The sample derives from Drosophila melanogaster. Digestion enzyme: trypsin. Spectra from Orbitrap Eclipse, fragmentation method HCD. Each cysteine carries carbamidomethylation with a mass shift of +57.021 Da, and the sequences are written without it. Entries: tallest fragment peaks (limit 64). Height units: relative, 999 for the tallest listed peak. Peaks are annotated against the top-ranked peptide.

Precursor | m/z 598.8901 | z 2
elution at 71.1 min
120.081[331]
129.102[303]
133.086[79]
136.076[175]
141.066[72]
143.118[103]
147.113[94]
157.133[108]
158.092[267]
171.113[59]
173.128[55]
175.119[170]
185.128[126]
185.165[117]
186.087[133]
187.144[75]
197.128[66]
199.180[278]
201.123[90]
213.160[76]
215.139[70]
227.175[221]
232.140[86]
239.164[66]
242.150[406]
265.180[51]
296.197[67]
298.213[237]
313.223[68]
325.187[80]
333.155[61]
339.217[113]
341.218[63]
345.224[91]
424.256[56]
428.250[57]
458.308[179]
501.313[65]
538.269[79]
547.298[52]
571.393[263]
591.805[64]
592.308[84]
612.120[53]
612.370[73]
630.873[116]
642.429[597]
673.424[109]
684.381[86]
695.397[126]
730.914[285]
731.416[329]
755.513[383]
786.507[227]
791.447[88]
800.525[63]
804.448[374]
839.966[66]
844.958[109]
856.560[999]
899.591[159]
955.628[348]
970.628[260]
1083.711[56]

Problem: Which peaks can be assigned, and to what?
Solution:
175.119 y1 +R
232.140 y2 +G
345.224 y3 +I
458.308 y4 +L
571.393 y5 +I
642.429 y6 +A
755.513 y7 +L
856.560 y8 +T
955.628 y9 +V
242.150 b3 +AGI
341.218 b4 +V
158.092 y1-NH3
424.256 b5-H2O
313.223 a4
298.213 int LAI

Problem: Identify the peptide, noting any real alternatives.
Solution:
1. AGIVTLAILIGR (confidence 99%)

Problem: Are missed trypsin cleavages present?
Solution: No missed cleavages.

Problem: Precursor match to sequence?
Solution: With a calculated m/z of 598.8899, the error comes to +0.3 ppm.